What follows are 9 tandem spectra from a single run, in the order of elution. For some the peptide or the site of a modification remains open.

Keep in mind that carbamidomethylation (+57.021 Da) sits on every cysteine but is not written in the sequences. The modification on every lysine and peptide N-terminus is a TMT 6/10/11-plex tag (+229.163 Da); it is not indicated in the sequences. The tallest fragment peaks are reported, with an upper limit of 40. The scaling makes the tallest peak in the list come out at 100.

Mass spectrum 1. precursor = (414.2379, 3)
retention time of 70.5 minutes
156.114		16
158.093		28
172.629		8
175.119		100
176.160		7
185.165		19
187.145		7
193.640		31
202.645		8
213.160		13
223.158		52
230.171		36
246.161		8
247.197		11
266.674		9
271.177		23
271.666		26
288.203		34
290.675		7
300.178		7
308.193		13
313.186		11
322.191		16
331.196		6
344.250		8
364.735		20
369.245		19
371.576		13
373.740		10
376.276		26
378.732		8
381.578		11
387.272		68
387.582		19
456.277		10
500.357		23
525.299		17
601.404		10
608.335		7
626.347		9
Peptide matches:
1. RSS(ph)TIVLR 90%
2. RS(ph)STIVLR 10%
Too few site-determining ions to place the modification firmly.
Modified residues: phosphorylation on S3
Cleavages seen: 6 of 7
Ions assigned for the first candidate:
ion	m/z
y1-NH3+	158.093
y1+	175.119
int. IV-CO	185.165
b1++	193.640
int. IV	213.160
cleaved tag	230.171
y2-NH3+	271.177
b3-H3PO4++	271.666
y2+	288.203
b4-H3PO4++	322.191
b5-H3PO4++	378.732
prec-H3PO4+++	381.578
y3+	387.272
b2-NH3+	456.277
y4+	500.357
y5+	601.404

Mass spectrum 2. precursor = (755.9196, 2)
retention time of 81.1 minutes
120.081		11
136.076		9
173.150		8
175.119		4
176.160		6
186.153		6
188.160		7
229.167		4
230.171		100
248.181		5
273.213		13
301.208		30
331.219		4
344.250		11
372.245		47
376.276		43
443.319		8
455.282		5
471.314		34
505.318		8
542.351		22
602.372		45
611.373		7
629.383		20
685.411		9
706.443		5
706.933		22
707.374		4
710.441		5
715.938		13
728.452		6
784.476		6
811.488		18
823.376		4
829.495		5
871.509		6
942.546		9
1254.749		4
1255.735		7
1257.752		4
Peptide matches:
1. AAVASVT(ph)PEK 99%
Modified residues: phosphorylation on T7
Cleavages seen: 9 of 9
Ions assigned:
ion	m/z
cleaved tag	230.171
a1+	273.213
b1+	301.208
a2+	344.250
b2+	372.245
y1+	376.276
a3+	443.319
b3+	471.314
y2+	505.318
b4+	542.351
y3+	602.372
b5-H2O+	611.373
b5+	629.383
y4-H3PO4+	685.411
prec-H3PO4++	706.933
b6-H2O+	710.441
b6+	728.452
y5-H3PO4+	784.476
b7-H3PO4+	811.488
y6-H3PO4+	871.509
y7-H3PO4+	942.546

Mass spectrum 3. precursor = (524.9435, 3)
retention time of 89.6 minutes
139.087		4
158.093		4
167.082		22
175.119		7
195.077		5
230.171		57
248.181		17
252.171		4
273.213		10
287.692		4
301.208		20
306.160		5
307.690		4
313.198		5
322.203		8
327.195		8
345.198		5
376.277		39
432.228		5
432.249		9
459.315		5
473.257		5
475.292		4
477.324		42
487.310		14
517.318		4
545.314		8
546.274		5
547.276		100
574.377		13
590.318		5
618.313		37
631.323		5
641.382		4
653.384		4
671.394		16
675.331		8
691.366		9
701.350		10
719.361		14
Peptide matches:
1. AMDATLS(ph)PTK 99%
Modified residues: phosphorylation on S7
Cleavages seen: 8 of 9
Ions assigned:
ion	m/z
cleaved tag	230.171
a1+	273.213
y3++	287.692
b1+	301.208
y4-H3PO4++	322.203
y1+	376.277
b2+	432.249
y2-H2O+	459.315
y2+	477.324
b3+	547.276
y3+	574.377
a4+	590.318
b4+	618.313
a5+	691.366
b5-H2O+	701.350
b5+	719.361

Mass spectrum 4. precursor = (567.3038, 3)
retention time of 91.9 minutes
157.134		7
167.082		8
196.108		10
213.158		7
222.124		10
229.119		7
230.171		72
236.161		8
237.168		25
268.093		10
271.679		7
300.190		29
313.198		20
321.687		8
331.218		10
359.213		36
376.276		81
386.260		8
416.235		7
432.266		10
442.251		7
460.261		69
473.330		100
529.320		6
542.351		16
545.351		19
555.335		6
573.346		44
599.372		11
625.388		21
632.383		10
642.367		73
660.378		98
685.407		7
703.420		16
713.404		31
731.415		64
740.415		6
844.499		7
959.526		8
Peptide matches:
1. ETISAIDTS(ph)PK 98%
Modified residues: phosphorylation on S9
Cleavages seen: 9 of 10
Ions assigned:
ion	m/z
int. ID	229.119
cleaved tag	230.171
y2++	237.168
y3-H3PO4++	271.679
a1+	331.218
b1+	359.213
y1+	376.276
a2+	432.266
b2-H2O+	442.251
b2+	460.261
y2+	473.330
y3-H3PO4+	542.351
a3+	545.351
b3-H2O+	555.335
b3+	573.346
a4+	632.383
b4-H2O+	642.367
b4+	660.378
a5+	703.420
b5-H2O+	713.404
b5+	731.415
b6+	844.499
b7+	959.526

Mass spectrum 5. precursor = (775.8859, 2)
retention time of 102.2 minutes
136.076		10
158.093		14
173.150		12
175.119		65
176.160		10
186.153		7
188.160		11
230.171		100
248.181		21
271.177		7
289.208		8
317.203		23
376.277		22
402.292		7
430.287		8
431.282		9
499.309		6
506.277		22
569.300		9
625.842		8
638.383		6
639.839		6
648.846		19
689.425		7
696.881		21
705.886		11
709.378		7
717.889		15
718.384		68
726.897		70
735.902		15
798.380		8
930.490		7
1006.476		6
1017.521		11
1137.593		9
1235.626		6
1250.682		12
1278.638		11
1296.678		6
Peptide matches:
1. SLS(ph)RYESMLR 99%
Modified residues: phosphorylation on S3
Cleavages seen: 5 of 9
Ions assigned:
ion	m/z
Imm-Y	136.076
y1-NH3+	158.093
y1+	175.119
cleaved tag	230.171
y2-NH3+	271.177
a1+	289.208
b1+	317.203
a2+	402.292
b2+	430.287
b3-H3PO4+	499.309
y4+	506.277
b9-H3PO4++	639.839
prec-H3PO4++	726.897
y6+	798.380

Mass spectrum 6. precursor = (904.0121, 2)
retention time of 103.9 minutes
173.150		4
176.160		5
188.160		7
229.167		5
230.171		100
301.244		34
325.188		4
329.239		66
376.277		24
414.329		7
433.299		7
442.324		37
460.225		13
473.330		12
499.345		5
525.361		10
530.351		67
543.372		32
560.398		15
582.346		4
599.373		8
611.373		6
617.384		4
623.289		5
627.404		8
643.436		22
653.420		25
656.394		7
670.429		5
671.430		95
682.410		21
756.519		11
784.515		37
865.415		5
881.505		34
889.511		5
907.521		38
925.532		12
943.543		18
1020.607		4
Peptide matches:
1. VITQIPGATS(ph)PGK 75%
2. VITQIPGAT(ph)SPGK 20%
Too few site-determining ions to place the modification firmly.
Ions assigned for the first candidate:
ion	m/z
cleaved tag	230.171
a1+	301.244
b1+	329.239
y1+	376.277
a2+	414.329
y2+	433.299
b2+	442.324
b3-H2O+	525.361
y3+	530.351
b3+	543.372
y4-H3PO4+	599.373
a4+	643.436
b4-H2O+	653.420
b4+	671.430
a5+	756.519
b5+	784.515
y8-H3PO4+	925.532

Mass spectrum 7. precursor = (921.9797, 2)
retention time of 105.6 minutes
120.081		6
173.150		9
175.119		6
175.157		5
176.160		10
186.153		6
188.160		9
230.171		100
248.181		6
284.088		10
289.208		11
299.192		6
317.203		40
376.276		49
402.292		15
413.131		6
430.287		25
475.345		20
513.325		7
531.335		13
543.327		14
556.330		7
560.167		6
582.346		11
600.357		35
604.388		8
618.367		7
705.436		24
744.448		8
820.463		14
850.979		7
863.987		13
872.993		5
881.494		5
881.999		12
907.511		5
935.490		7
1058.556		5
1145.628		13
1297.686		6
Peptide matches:
1. SLTS(ph)PLDDTEVK 99%
Modified residues: phosphorylation on S4
Cleavages seen: 10 of 11
Ions assigned:
ion	m/z
cleaved tag	230.171
a1+	289.208
b1+	317.203
y1+	376.276
a2+	402.292
b2+	430.287
y2+	475.345
b3-H2O+	513.325
b3+	531.335
b4-H3PO4+	600.357
y3+	604.388
y4+	705.436
y5+	820.463
prec-H3PO4++	872.993
y6+	935.490
y8+	1145.628

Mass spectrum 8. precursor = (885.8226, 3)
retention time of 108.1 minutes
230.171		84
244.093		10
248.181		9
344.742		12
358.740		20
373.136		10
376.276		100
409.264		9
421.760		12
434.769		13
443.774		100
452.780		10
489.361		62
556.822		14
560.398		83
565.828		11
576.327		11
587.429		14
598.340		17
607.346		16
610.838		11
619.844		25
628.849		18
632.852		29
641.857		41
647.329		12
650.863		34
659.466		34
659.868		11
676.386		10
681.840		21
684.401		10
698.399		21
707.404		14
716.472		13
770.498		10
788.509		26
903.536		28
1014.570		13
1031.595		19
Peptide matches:
1. KETS(ph)PETSLIQDEVALK 90%
2. KETSPET(ph)SLIQDEVALK 10%
Too few site-determining ions to place the modification firmly.
Modified residues: phosphorylation on S4
Cleavages seen: 10 of 16
Ions assigned for the first candidate:
ion	m/z
cleaved tag	230.171
int. QD	244.093
b2++	358.740
int. QDE	373.136
y1+	376.276
b3++	409.264
b4-H3PO4++	443.774
y2+	489.361
b6-H3PO4++	556.822
y3+	560.398
b1+	587.429
b7-H3PO4++	607.346
b7-H2O++	647.329
b8-H3PO4++	650.863
y4+	659.466
b9-H3PO4++	707.404
b2+	716.472
y5-H2O+	770.498
y5+	788.509
y6+	903.536
y7-NH3+	1014.570
y7+	1031.595

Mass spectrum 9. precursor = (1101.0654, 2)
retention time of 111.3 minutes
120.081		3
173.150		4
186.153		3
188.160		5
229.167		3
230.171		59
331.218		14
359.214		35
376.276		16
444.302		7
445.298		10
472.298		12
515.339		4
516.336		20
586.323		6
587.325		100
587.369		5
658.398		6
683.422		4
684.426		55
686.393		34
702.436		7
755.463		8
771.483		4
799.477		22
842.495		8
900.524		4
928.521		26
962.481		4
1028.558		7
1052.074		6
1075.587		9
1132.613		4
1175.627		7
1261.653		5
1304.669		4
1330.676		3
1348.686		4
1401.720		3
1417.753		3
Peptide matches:
1. EIDVLEFGESAPAAS(ph)K 99%
Modified residues: phosphorylation on S15
Cleavages seen: 11 of 15
Ions assigned:
ion	m/z
Imm-F	120.081
cleaved tag	230.171
a1+	331.218
b1+	359.214
y1+	376.276
a2+	444.302
y2-H3PO4+	445.298
b2+	472.298
y3-H3PO4+	516.336
b3+	587.325
y4-H3PO4+	587.369
a4+	658.398
y5-H3PO4+	684.426
b4+	686.393
y6-H3PO4+	755.463
a5+	771.483
b5+	799.477
y7-H3PO4+	842.495
a6+	900.524
b6+	928.521
y9-H3PO4+	1028.558
prec-H3PO4++	1052.074
b7+	1075.587
b8+	1132.613
y10-H3PO4+	1175.627
b9+	1261.653
y11-H3PO4+	1304.669
b10-H2O+	1330.676
b10+	1348.686
b11-H2O+	1401.720
y12-H3PO4+	1417.753

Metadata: Organism(s): Mus musculus. Neurons lysed in SDS buffer with phosphatase inhibitors, lyophilized, trypsin digested, TMT10plex labelled, pooled, phosphopeptide enriched, fractionated by hydrophilic ion chromatography, analysed by nano LC-MS/MS on a Q Exactive. Conditions of this sample: material: cultured cortical neurons; time: 14-15 days in vitro; medium: Basal Medium Eagle with B-27, FBS, glucose, L-glutamine; extract: phosphopeptide enrichment; mixed conditions: control vector (channels 126-128C) and Slk knockdown shRNA (channels 129N-131). The sample was digested using trypsin. The measurements used Q Exactive as the mass spectrometer and HCD for fragmentation.